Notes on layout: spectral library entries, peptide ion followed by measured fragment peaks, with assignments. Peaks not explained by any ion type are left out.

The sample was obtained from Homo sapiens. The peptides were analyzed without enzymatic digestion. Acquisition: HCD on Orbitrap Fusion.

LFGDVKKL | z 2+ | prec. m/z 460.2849
  {84.081, 29} = K-NH3 immonium
  {86.096, 100} = L/I immonium
  {120.081, 73} = F immonium
  {132.102, 5} = y1
  {205.097, 3} = internal-FG
  {228.171, 10} = internal-VK
  {233.165, 42} = a2
  {243.171, 2} = y2-NH3
  {257.197, 9} = internal-KK
  {260.197, 13} = y2
  {261.160, 12} = b2
  {272.124, 3} = internal-GDV
  {320.124, 13} = internal-FGD
  {330.207, 3} = y6²⁺
  {388.292, 8} = y3
  {403.742, 10} = y7²⁺
  {419.193, 5} = internal-FGDV
  {451.279, 2} = precursor-H2O²⁺
  {487.361, 7} = y4
  {602.388, 3} = y5
  {641.400, 3} = y6-H2O
  {659.409, 43} = y6
  {806.477, 19} = y7
Confidence: 99%